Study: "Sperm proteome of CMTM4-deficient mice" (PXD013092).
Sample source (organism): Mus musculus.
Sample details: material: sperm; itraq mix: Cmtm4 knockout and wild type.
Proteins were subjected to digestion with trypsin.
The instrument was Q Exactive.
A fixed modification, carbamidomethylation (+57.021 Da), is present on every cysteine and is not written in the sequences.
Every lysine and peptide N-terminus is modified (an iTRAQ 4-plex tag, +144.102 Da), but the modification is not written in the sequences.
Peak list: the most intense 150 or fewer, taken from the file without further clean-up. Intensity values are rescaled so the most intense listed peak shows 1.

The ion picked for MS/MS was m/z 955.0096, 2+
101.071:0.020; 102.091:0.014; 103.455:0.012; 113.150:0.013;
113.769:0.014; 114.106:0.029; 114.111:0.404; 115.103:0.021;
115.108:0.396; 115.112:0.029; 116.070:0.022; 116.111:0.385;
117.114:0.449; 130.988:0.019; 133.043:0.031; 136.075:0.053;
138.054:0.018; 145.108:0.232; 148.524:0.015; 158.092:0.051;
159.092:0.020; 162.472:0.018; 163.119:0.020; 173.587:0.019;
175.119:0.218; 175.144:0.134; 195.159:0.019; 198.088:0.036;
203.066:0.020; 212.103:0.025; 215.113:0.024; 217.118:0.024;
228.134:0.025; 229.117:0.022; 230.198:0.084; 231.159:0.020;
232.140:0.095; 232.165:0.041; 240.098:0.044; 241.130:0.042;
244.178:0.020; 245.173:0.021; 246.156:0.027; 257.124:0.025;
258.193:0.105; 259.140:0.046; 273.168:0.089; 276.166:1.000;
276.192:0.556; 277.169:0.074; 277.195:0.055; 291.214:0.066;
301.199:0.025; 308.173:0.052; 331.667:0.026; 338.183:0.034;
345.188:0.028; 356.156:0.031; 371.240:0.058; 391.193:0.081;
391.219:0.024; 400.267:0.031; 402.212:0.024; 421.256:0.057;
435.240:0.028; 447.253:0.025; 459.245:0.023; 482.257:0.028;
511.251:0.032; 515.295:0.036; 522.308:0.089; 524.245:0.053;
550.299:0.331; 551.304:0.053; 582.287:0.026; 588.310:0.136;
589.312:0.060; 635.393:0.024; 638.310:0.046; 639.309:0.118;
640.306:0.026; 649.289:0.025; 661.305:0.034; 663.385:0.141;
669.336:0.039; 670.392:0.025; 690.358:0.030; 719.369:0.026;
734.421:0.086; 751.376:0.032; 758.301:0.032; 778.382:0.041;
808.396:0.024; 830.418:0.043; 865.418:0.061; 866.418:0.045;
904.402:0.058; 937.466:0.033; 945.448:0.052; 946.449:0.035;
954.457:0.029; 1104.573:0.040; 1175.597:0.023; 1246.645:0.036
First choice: IYELAAGGTAVGTGLN(+0.98)TR (99%)
Mods: deamidation on N16; Formula: C80[13C]3H137N22[15N]O28; Precursor error: -1.5 ppm; Protein's organism: Mus musculus; Stretches of unproven order: G7-V11, G12-L15
Fragment assignments: reporter = 114.106 | reporter = 114.111 | reporter = 115.103 | reporter = 115.108 | reporter = 115.112 | reporter = 116.111 | reporter = 117.114 | imm Y = 136.075 | whole tag = 145.108 | y1-17 = 158.092 | y1 = 175.119 | int(AVG) = 228.134 | int(LN(+0.98)) = 229.117 | a1 = 230.198 | int(AAGG) = 257.124 | b1 = 258.193 | y2-17 = 259.140 | y2 = 276.166 | y2+i = 277.169 | y3 = 391.193 | b2 = 421.256 | a3 = 522.308 | b3 = 550.299 | b3+i = 551.304 | y13(2+) = 588.310 | a4 = 635.393 | b4 = 663.385 | y7 = 719.369 | b5 = 734.421 | y12 = 1104.573 | y13 = 1175.597 | y14 = 1246.645